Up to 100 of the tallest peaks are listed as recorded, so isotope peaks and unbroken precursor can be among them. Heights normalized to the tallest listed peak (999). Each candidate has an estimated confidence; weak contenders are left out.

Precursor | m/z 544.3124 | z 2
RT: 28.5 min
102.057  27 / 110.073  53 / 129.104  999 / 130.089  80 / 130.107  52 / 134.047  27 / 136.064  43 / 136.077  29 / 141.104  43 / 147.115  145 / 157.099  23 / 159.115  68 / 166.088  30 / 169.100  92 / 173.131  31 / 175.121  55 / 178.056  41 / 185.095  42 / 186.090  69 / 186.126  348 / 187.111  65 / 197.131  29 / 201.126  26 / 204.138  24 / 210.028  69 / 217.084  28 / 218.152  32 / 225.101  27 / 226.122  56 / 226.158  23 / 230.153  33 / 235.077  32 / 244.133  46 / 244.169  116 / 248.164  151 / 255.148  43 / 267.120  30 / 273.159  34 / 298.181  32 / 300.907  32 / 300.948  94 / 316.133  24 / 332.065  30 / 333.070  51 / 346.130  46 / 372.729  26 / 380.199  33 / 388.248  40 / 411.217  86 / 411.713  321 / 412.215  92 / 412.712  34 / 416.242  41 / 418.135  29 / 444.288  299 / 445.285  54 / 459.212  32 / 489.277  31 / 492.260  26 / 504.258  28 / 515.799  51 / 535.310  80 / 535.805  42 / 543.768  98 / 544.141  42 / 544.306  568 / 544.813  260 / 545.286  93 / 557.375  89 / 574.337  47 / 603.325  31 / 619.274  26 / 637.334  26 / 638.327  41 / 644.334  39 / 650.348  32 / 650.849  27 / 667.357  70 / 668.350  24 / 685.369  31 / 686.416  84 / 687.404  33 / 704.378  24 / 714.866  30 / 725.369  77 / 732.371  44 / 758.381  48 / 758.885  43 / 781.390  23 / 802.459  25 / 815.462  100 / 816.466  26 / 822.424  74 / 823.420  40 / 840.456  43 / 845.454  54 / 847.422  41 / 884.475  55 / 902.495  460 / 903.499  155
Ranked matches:
- GKSEELPVTK (99%)
PTMs: none; Elemental formula: C47H82N12O17; Calculated mass: 1086.5921 Da; Intensity explained: 45%; Cleavages seen: 8 of 9; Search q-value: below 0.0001; Source protein: 30S ribosomal protein S20 (KII88_08495, A0AB35G1C5)
What each peak is:
ion	m/z
y1+	147.12
y2+	248.16
y4+	444.29
y5+	557.38
y6+	686.42
y7+	815.46
y8+	902.50
y9++	515.80
b2+	186.13
b3+	273.16
b6+	644.33
b8+	840.46
y1-H2O+	129.10
y1-NH3+	130.09
y2-H2O+	230.15
b2-NH3+	169.10
b3-H2O+	255.15
precursor-H2O++	535.31
int PVT	298.18
int SEE	346.13
int SEEL	459.21
immonium E	102.06
y1-H2O+ isotope	130.11
y7+ isotope	816.47
y8+ isotope	903.50

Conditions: Sample conditions: material: bacterial cells; medium: meat simulation medium; time: exponential growth phase. enzyme=trypsin. The instrument in this experiment was Q Exactive HF-X; ions were fragmented by HCD.